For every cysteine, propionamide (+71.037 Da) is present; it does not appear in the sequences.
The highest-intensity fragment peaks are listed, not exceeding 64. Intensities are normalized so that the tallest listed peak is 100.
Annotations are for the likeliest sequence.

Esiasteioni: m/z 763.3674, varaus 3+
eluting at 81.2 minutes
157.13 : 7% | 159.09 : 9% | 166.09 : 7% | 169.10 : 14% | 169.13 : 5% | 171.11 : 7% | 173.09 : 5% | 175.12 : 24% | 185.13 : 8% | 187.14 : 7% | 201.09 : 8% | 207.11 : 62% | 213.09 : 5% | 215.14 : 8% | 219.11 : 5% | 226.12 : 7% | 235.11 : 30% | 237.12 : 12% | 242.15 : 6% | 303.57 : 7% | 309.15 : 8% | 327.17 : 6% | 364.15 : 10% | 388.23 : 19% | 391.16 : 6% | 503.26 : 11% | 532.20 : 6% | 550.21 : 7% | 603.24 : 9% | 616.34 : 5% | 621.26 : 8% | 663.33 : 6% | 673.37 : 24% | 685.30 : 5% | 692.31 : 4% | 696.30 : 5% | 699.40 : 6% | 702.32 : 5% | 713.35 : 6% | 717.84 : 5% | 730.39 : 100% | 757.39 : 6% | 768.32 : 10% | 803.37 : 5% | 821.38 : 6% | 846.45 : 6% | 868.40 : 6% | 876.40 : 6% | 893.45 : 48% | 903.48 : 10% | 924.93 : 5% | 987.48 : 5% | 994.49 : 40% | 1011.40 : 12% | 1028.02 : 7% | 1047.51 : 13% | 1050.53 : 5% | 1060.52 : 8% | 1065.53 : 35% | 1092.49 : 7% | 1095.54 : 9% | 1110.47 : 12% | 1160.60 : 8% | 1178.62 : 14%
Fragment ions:
- y1 +R, 175.12
- y3 +NV, 388.23
- y4 +D, 503.26
- y5 +L, 616.34
- y6 +G, 673.37
- y7 +G, 730.39
- y8 +Y, 893.45
- y9 +T, 994.49
- y10 +A, 1065.53
- y11 +L, 1178.62
- b2 +SF, 235.11
- b3 +E, 364.15
- b5 +AD, 550.21
- b7 +AF, 768.32
- b9 +QD, 1011.40
- b10 +V, 1110.47
- y7-NH3, 713.35
- y10-H2O, 1047.51
- y11-H2O, 1160.60
- b5-H2O, 532.20
- b6-H2O, 603.24
- a2, 207.11
- internal LA-CO, 157.13
- internal GL, 171.11
- internal AT, 173.09
- internal LA, 185.13
- internal EA, 201.09
- internal AF, 219.11
- internal FQD, 391.16
First choice: SFEADAFQDVLATYGGLDNVR, 0.99
Calculated mass: 2287.0757 Da | Precursor mass error: +2.0 ppm | Explained intensity: 70% | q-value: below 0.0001 | Protein match: N-acetylglucosamine-6-phosphate deacetylase (AMDHD2, A7MBC0) | Protein positions: 162-182 | Observed mass: 2287.080 Da | Stretches of unproven order: S1-F2, A4-D5, A6-F7, Q8-D9, N19-V20

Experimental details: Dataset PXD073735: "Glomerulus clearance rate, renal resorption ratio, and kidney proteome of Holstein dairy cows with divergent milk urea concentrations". Organism(s): Bos taurus. Recorded for this sample: strain: German Holstein; material: kidney cortex and medulla; medium: total mixed ration, 15% crude protein. The peptides come from proteins digested with trypsin. Mass spectrometer: Q Exactive HF.